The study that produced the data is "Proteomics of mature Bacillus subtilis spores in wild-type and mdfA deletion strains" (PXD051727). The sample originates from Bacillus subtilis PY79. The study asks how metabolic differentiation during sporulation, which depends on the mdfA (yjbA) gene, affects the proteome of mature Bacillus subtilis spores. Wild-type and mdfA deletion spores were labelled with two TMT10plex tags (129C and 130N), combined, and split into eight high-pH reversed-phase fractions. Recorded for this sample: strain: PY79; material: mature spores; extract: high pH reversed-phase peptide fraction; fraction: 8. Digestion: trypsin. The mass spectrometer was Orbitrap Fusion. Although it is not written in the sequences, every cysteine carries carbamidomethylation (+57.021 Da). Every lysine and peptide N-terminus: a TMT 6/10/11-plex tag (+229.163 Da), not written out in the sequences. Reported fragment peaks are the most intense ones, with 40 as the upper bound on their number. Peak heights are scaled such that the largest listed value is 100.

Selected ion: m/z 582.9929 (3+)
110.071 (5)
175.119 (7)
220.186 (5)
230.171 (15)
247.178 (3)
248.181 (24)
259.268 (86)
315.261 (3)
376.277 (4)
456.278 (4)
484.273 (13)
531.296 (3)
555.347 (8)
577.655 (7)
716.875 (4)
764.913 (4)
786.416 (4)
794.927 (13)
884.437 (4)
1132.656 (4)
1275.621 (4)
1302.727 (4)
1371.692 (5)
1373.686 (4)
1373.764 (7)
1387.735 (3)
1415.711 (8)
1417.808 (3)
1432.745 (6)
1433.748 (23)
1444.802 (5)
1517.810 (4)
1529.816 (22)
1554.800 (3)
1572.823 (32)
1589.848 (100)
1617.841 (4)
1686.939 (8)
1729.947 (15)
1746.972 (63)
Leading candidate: FKEQFAAAAAGR with a sodium ion in place of a proton (+21.982 Da); the site is not settled
Certainty: 40%
Fragment ions:
y1+ +R: 175.119
b7+: 1302.727
b8+ +A: 1373.764
b9+ +A: 1444.802
precursor+: 1746.972
intact tag: 230.171